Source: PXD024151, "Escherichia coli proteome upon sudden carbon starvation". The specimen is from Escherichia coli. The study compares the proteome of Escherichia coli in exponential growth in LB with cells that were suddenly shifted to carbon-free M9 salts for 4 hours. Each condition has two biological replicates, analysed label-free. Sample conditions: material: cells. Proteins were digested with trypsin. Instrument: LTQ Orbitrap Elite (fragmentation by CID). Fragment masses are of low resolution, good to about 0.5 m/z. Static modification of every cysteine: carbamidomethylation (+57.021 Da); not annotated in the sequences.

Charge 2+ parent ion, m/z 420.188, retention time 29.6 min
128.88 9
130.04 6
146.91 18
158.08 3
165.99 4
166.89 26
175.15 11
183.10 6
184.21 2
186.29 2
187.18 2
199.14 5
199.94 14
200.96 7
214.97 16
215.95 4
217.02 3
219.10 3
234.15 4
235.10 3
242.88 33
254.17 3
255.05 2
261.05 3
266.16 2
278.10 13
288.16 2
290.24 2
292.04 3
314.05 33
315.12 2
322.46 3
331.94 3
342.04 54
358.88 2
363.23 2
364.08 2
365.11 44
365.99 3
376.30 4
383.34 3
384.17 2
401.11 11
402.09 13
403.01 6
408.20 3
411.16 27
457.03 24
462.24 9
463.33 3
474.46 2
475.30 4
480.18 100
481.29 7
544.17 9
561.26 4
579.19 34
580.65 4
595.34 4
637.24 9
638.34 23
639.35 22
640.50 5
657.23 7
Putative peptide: EMVDSMK [99%]
Molecular formula: C33H58N8O13S2
Calculated mass: 838.3565 Da
Bond coverage: 5 of 6
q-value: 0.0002
Protein match: NAD(P) transhydrogenase subunit alpha (pntA, P07001)
Organism: Escherichia coli
Precursor neutral mass: 838.361 Da
Residues whose order the peaks leave open: E1-M2
Ion assignments:
128.88 9 none
130.04 6 none
146.91 18 y1
158.08 3 none
165.99 4 none
166.89 26 none
175.15 11 none
183.10 6 none
184.21 2 none
186.29 2 none
187.18 2 none
199.14 5 none
199.94 14 none
200.96 7 none
214.97 16 none
215.95 4 none
217.02 3 none
219.10 3 none
234.15 4 none
235.10 3 none
242.88 33 none
254.17 3 none
255.05 2 none
261.05 3 none
266.16 2 none
278.10 13 y2
288.16 2 none
290.24 2 none
292.04 3 none
314.05 33 none
315.12 2 none
322.46 3 none
331.94 3 none
342.04 54 b3-H2O
358.88 2 none
363.23 2 none
364.08 2 none
365.11 44 y3
365.99 3 y3 iso1
376.30 4 none
383.34 3 none
384.17 2 none
401.11 11 none
402.09 13 none
403.01 6 none
408.20 3 none
411.16 27 p-H2O++
457.03 24 b4-H2O
462.24 9 y4-H2O
463.33 3 y4-H2O iso1
474.46 2 none
475.30 4 none
480.18 100 y4
481.29 7 y4 iso1
544.17 9 b5-H2O
561.26 4 y5-H2O
579.19 34 y5
580.65 4 none
595.34 4 none
637.24 9 none
638.34 23 none
639.35 22 none
640.50 5 none
657.23 7 none